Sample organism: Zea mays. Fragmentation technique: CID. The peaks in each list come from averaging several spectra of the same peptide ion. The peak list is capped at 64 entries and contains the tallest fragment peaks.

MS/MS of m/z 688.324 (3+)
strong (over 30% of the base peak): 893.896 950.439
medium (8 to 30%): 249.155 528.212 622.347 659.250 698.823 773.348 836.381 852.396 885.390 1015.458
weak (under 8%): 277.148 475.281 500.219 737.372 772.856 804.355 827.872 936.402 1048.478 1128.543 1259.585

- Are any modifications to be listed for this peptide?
  No.

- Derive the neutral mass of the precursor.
  2061.950 Da = 3 × (m/z − 1.00728).

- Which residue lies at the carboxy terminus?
  Lysine, written K.

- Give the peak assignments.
  475.281 y4; 622.347 y5; 737.372 y6; 852.396 y7; 1015.458 y8; 1128.543 y9; 1259.585 y10; 698.823 y11^2+; 836.381 y13^2+; 893.896 y14^2+; 950.439 y15^2+; 277.148 b2; 804.355 b6; 1048.478 b8; 827.872 y13-17^2+; 885.390 y14-17^2+; 249.155 a2; 528.212 int(DQFH)

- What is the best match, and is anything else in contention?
    YIDQFHMLYDDFNITK | secure

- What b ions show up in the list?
  b2, b6 and b8.

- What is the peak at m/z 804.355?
  The ion at m/z 804.355 is b6, corresponding to the first 6 residues (YIDQFH), charge 1+.